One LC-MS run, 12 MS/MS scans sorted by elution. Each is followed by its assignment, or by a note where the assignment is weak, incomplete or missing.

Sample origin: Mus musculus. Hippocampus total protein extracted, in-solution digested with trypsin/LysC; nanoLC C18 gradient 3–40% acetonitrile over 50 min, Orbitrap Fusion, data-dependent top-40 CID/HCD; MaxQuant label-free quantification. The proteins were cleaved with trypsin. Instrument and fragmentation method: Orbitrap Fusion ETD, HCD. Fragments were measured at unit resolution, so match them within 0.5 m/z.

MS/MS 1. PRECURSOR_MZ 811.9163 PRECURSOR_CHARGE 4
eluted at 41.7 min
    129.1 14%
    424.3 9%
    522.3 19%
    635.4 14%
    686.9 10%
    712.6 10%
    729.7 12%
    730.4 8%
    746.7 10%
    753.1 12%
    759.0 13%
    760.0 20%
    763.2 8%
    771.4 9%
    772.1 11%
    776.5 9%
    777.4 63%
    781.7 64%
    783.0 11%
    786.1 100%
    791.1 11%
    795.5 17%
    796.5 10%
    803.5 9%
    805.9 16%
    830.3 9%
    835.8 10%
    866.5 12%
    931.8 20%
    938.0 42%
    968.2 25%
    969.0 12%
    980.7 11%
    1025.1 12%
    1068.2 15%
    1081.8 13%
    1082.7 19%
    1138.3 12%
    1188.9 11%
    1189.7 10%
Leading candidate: [Carbamidomethyl]-NSKPVHTTILNPHIHLMGDESAC[Carbamidomethyl]IAYIR
Confidence: 5%
Next best: NSKPVHTTILNPHIHLM[Carbamidomethyl]GDESAC[Carbamidomethyl]IAYIR - 5%; NSKPVHTTILNPH[Carbamidomethyl]IHLMGDESAC[Carbamidomethyl]IAYIR - 5%; NSKPVH[Carbamidomethyl]TTILNPHIHLMGDESAC[Carbamidomethyl]IAYIR - 5%
Fragment ions, assuming the first: 522.3: y4; 635.4: y5; 777.4: y6-H2O; 795.5: y6; 796.5: y6 isotope; 803.5: b7-H2O; 805.9: b14^2; 866.5: y7; 1082.7: y9

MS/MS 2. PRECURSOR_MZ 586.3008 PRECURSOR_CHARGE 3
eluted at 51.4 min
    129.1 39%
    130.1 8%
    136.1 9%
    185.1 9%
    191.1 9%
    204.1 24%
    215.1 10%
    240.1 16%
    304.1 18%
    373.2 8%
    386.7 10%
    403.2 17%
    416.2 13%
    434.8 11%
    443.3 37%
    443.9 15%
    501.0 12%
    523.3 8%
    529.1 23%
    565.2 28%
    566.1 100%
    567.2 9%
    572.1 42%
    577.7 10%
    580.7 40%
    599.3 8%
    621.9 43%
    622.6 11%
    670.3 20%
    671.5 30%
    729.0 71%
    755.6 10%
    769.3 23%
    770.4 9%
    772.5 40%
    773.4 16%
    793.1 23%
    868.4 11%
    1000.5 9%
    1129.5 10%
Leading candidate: [Carbamyl]-EKDVLEDIPRWEGK
Confidence: 65%
Next best: EK[Carbamyl]DVLEDIPRWEGK - 20%
Fragment ions, assuming the first: 129.1: y1-H2O; 204.1: y2; 386.7: y6^2; 416.2: b3; 443.3: y7^2; 501.0: y8^2; 529.1: y13^3; 565.2: y9^2; 580.7: prec-H2O^3; 621.9: y10^2; 671.5: y11^2; 729.0: y12^2; 772.5: y6; 773.4: y6 isotope; 793.1: y13^2; 1000.5: y8; 1129.5: y9

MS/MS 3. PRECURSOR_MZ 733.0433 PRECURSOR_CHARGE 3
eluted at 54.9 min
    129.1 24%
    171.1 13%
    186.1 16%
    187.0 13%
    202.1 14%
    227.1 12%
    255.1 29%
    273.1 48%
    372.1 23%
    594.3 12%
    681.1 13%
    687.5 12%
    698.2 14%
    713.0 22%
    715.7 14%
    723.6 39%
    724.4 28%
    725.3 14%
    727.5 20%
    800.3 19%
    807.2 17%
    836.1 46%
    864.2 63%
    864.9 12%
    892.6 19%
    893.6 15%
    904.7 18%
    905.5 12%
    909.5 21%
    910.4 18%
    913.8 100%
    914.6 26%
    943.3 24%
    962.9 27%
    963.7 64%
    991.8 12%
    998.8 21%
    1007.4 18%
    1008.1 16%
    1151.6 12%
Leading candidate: [Carbamyl]-GTAVVNGEFKELSLDDFKGK
Confidence: 35%
Next best: nothing close
Fragment ions: 129.1: y1-H2O; 186.1: y2-H2O; 202.1: b2; 255.1: b3-H2O; 273.1: b3; 372.1: b4; 594.3: y5; 807.2: y14^2; 864.2: y15^2; 904.7: y16-H2O^2; 909.5: y8; 913.8: y16^2; 962.9: y17^2; 998.8: y18^2; 1151.6: y10

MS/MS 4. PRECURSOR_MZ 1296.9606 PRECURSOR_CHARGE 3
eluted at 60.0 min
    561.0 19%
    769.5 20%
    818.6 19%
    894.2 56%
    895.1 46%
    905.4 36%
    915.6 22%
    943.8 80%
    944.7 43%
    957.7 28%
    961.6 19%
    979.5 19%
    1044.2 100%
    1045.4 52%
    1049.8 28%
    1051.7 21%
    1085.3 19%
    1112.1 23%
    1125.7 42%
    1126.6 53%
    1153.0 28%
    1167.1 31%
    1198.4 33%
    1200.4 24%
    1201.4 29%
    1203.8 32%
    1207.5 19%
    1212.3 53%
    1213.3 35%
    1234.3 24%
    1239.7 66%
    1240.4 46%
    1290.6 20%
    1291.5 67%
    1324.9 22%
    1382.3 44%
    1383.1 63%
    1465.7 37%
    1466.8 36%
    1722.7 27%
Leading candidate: ATPYNYPVPVRDDGNMPDVPSHPQDPLGPSLDWLK with an M+1 precursor
Confidence: 65%
Next best: ATPYN[Deamidated]YPVPVRDDGNMPDVPSHPQDPLGPSLDWLK - 10%; ATPYNYPVPVRDDGNMPDVPSHPQ[Deamidated]DPLGPSLDWLK - 5%
Fragment ions, assuming the first: 561.0: y4; 894.2: y16^2; 915.6: y8; 943.8: y17^2; 1049.8: y19^2; 1051.7: b19^2; 1125.7: y10; 1153.0: y31^3; 1200.4: y22^2; 1212.3: b22^2; 1239.7: y33^3; 1240.4: y11; 1290.6: prec-H2O^3; 1324.9: b24^2; 1382.3: b25^2; 1465.7: y13; 1466.8: y13 isotope

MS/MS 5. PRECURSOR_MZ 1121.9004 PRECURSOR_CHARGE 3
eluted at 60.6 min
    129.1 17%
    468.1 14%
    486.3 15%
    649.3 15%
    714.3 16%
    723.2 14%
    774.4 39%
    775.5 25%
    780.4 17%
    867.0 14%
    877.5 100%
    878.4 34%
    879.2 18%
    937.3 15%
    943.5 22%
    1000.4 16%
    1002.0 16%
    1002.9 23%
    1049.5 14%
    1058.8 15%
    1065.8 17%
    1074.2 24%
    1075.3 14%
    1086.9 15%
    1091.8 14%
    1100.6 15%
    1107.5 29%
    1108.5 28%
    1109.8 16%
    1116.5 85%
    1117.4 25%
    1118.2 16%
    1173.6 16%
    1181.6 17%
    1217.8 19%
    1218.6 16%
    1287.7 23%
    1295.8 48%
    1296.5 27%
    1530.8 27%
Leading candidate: not identified

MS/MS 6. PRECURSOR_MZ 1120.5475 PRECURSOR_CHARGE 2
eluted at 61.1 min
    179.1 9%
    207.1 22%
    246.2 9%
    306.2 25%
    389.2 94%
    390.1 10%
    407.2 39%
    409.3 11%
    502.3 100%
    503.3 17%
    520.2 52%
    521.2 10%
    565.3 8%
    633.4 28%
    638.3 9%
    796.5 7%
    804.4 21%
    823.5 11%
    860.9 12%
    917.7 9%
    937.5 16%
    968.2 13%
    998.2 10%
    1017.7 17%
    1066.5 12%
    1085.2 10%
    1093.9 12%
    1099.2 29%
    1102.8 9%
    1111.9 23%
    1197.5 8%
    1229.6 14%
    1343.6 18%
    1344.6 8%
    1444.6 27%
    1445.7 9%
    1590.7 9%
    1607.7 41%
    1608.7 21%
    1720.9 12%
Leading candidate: [Carbamyl]-YVTLIYTNYENGKNDYVK
Confidence: 90%
Next best: nothing close
Mass error: +0.3 ppm | Order not shown by the fragments: G12-K13, N14-D15, V17-K18
Fragment ions: 179.1: a1; 207.1: b1; 246.2: y2; 306.2: b2; 389.2: b3-H2O; 390.1: b3-H2O isotope; 407.2: b3; 409.3: y3; 502.3: b4-H2O; 503.3: b4-H2O isotope; 520.2: b4; 521.2: b4 isotope; 633.4: b5; 638.3: y5; 796.5: b6; 804.4: y13^2; 823.5: y7; 860.9: y14^2; 917.7: y15^2; 937.5: y8; 968.2: y16^2; 998.2: b16^2; 1017.7: y17^2; 1066.5: y9; 1229.6: y10; 1343.6: y11; 1344.6: y11 isotope; 1444.6: y12; 1445.7: y12 isotope; 1590.7: y13-NH3; 1607.7: y13; 1608.7: y13 isotope; 1720.9: y14

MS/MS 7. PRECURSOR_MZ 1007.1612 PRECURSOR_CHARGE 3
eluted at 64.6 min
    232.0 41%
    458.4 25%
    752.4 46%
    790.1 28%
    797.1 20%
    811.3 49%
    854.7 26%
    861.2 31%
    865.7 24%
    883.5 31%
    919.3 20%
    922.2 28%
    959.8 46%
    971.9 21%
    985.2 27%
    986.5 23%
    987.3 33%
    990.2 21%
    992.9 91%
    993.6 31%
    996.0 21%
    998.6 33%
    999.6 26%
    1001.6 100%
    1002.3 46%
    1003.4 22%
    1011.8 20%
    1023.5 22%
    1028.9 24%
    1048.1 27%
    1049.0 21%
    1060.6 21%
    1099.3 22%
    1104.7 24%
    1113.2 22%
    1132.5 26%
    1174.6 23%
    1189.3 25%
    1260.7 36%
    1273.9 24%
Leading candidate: unidentified

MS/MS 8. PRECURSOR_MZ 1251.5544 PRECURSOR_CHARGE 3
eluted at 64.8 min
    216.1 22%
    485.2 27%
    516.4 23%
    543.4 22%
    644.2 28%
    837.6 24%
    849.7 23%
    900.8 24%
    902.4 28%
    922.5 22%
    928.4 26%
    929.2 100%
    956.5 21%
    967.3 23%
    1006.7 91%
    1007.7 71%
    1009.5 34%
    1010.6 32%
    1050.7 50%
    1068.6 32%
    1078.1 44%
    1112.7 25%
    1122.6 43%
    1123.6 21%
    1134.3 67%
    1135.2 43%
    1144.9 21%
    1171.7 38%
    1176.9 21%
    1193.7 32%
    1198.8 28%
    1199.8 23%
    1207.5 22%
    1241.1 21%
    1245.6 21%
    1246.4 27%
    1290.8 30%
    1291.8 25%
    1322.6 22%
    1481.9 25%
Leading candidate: GFSKEELETC[Carbamidomethyl]MVN[Deamidated]QSPGC[Carbamidomethyl]PDYSILSFMGAFHGR
Confidence: 45%
Next best: GFSKEELETC[Carbamidomethyl]MVNQ[Deamidated]SPGC[Carbamidomethyl]PDYSILSFMGAFHGR - 25%
Fragment ions, assuming the first: 516.4: y4; 644.2: y6; 849.7: y15^2; 902.4: b8-H2O; 922.5: y8; 929.2: y16^2; 1006.7: y18^2; 1009.5: y9; 1122.6: y10; 1123.6: y10 isotope; 1134.3: b20^2; 1171.7: y21^2; 1193.7: b32^3; 1245.6: prec-H2O^3; 1322.6: y12; 1481.9: y26^2

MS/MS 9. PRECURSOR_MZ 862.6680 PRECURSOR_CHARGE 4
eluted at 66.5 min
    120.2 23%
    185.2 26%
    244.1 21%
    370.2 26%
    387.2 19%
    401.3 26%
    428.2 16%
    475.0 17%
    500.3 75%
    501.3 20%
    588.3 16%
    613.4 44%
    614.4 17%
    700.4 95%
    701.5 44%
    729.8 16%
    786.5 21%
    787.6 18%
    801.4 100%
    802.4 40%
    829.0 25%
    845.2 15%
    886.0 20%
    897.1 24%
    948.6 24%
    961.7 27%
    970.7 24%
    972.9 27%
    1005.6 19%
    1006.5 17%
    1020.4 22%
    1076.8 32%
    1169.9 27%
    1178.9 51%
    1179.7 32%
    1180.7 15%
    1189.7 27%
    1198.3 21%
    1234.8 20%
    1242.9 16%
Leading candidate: LADQC[Carbamidomethyl]TGLQGFLVFHSFGGGTGSGFTSLLM[Carbamidomethyl]ER
Confidence: 25%
Next best: LADQC[Carbamidomethyl]TGLQGFLVFH[Carbamidomethyl]SFGGGTGSGFTSLLMER - 5%
Fragment ions, assuming the first: 120.2: immonium F; 185.2: b2; 428.2: b4; 588.3: b5; 700.4: y5-H2O; 701.5: y5-H2O isotope; 961.7: b17^2; 1169.9: b23^2; 1198.3: b24^2

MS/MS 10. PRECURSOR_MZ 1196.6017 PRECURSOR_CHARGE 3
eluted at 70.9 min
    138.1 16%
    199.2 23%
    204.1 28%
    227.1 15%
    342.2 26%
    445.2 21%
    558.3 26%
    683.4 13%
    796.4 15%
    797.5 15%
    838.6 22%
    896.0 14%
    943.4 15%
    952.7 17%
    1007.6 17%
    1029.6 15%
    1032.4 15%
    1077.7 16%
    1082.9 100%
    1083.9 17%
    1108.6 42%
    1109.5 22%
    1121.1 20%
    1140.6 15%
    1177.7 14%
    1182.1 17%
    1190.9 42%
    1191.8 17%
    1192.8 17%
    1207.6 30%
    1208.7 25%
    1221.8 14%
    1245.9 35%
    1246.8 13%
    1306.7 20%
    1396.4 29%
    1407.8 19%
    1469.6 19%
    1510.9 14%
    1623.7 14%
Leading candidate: LLDPEDISVDHPDEKSIITYVVTYYHYFSK with an M+1 precursor
Confidence: 90%
Next best: nothing close
Order not shown by the fragments: P4-D6, S8-D10, H11-S16, I18-T19, Y24-K30
Fragment ions: 199.2: a2; 227.1: b2; 342.2: b3; 683.4: b6; 796.4: b7; 896.0: b16^2; 943.4: b17-H2O^2; 952.7: b17^2; 1007.6: y7; 1082.9: y27^3; 1108.6: y8; 1109.5: y8 isotope; 1121.1: y28^3; 1182.1: b21-NH3^2 or b21-H2O^2; 1190.9: b21^2; 1207.6: y9; 1208.7: y9 isotope; 1245.9: y20^2; 1306.7: y10; 1396.4: y23^2; 1469.6: y11; 1623.7: y27^2

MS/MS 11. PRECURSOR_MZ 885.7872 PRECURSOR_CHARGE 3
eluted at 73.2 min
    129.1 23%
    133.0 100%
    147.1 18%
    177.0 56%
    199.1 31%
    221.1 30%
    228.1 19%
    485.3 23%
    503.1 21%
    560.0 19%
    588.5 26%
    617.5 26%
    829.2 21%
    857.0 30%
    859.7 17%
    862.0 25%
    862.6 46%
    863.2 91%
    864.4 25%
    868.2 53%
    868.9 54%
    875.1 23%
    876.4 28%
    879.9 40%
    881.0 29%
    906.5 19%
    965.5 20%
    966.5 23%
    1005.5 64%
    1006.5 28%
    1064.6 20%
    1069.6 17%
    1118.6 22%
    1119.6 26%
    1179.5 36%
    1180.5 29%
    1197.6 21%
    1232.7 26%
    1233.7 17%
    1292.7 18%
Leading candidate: [Carbamyl]-GFLKDC[Carbamidomethyl]PSGILNLEEFQQLYIK
Confidence: 35%
Next best: nothing close
Fragment ions: 129.1: y1-H2O; 147.1: y1; 503.1: b9^2; 560.0: b10^2; 879.9: prec-H2O^3; 1005.5: b9; 1006.5: b9 isotope; 1118.6: b10; 1197.6: y9; 1292.7: y10-H2O

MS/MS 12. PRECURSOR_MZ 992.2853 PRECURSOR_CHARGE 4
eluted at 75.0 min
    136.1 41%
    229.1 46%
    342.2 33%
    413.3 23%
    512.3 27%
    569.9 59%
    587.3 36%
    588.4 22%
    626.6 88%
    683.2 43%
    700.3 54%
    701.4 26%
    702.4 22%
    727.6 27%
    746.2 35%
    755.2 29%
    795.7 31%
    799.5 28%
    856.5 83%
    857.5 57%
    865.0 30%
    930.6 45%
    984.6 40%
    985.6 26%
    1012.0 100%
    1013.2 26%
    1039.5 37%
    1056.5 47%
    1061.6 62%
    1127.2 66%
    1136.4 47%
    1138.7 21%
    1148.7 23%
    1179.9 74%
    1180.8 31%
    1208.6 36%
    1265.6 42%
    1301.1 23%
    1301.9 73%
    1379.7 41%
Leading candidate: SRWPQELLQLLGSVSPNSVKPEMVAAYQ[Deamidated]GVLVELAR
Confidence: 60%
Next best: SRWPQELLQLLGSVSPN[Deamidated]SVKPEMVAAYQGVLVELAR - 15%
Fragment ions, assuming the first: 136.1: immonium Y; 413.3: b3-NH3; 569.9: b9^2; 587.3: y5; 626.6: b10^2; 683.2: b11^2; 700.3: y6; 701.4: y6 isotope; 755.2: b13^2; 799.5: y7; 856.5: y8; 857.5: y8 isotope; 1056.5: b29^3; 1061.6: y30^3; 1136.4: y21^2; 1138.7: b9; 1148.7: y10; 1179.9: y33^3 or y22^2; 1301.9: y25^2